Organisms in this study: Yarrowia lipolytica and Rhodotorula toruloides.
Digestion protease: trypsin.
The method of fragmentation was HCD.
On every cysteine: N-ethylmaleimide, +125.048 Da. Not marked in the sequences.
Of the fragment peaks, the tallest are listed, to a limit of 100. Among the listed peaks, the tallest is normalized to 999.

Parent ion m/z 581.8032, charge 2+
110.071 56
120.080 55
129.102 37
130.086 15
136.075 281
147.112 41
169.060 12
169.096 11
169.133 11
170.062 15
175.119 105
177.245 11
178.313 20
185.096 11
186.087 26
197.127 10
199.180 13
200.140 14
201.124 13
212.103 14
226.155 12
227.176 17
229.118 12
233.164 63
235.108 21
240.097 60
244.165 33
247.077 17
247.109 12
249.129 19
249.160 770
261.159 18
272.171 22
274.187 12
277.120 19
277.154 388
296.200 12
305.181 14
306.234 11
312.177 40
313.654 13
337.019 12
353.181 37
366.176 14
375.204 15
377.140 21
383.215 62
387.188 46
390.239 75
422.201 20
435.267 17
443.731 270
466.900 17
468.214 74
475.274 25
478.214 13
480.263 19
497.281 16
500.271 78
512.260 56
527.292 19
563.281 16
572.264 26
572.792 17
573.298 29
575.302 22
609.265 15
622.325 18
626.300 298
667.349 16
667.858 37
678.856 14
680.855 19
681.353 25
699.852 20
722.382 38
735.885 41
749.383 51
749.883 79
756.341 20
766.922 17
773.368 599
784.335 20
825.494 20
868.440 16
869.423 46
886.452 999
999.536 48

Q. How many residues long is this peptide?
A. It has 9 residues.

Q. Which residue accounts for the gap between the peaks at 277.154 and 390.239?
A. A residue mass of 113.084, that of leucine or isoleucine (L/I), matches the observed gap of 113.085.

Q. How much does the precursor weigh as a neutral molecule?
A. Taking the proton mass 1.00728 off the m/z and then multiplying by 2 gives 1161.592 Da.

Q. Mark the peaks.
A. 175.119 y1+; 312.177 y2+; 383.215 y3+; 512.260 y4+; 626.300 y5+; 313.654 y5++; 773.368 y6+; 387.188 y6++; 886.452 y7+; 443.731 y7++; 999.536 y8+; 500.271 y8++; 277.154 b2+; 390.239 b3+; 756.341 y6-NH3+; 868.440 y7-H2O+; 869.423 y7-NH3+; 249.160 a2+; 572.792 parent-H2O++; 199.180 internal IL-CO; 227.176 internal IL; 233.164 internal LF-CO; 261.159 internal LF; 375.204 internal LFN; 110.071 imm H; 120.080 imm F; 136.075 imm Y

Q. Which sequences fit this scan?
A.
1) YILFNEAHR, 99%